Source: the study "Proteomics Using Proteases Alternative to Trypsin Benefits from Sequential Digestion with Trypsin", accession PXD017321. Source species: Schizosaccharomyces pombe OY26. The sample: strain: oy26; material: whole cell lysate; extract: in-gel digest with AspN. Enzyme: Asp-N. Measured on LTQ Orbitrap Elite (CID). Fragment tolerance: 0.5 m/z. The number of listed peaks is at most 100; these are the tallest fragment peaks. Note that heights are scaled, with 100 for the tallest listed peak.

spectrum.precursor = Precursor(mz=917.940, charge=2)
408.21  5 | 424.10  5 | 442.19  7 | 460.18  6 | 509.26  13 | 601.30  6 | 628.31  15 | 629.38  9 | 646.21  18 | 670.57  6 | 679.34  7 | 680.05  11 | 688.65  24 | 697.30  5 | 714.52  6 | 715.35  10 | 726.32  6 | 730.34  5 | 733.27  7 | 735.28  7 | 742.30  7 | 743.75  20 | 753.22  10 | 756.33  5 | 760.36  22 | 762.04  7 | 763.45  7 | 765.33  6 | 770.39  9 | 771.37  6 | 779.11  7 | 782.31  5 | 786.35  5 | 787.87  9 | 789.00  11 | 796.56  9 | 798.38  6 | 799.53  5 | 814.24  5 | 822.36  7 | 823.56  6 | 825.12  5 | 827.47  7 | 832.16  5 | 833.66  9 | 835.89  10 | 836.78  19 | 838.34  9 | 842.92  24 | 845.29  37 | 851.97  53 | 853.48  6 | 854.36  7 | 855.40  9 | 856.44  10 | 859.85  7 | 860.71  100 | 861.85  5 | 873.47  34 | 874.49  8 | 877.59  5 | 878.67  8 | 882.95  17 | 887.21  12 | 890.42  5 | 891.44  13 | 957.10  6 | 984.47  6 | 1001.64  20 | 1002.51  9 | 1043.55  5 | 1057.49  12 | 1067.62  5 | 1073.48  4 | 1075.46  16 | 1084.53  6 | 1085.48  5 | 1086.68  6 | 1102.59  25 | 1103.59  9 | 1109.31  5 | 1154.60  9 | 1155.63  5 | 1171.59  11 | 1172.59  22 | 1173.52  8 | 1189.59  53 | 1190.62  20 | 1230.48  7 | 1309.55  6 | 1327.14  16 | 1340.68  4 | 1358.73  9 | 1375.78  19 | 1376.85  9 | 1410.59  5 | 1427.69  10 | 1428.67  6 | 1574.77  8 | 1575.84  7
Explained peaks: y3 408.21, y4 509.26, y6 760.36, y7 873.47, y8 1001.64, y9 1102.59, y10 1189.59, y11 1375.78, y15^2+ 860.71, b5 460.18, b6 646.21, b7 733.27, b10 1075.46, b13 1427.69, b14 1574.77, b15^2+ 845.29, y6-H2O 742.30, y7-H2O 855.40, y7-NH3 856.44, y8-NH3 984.47, y9-H2O 1084.53, b5-H2O 442.19, b7-H2O 715.35, b10-H2O 1057.49, b12-NH3 1309.55, b13-NH3 1410.59, y5-H2O or b6-H2O 628.31, y10-H2O or b11-H2O 1171.59, y10-NH3 or b11-NH3 1172.59, y7 iso1 874.49, y8 iso1 1002.51, y9 iso1 1103.59, y10 iso1 1190.62, y11 iso1 1376.85, b13 iso1 1428.67
Ranking:
* DGSAEWSTKLNHTFNK, probability 0.99
Mods: none | Chemical formula: C80H119N23O27 | Intensity explained: 51% | Bonds covered: 11 of 15 | Organism: Schizosaccharomyces pombe | Observed mass: 1833.865 Da | Order taken from the database: G2-E5, N11-H12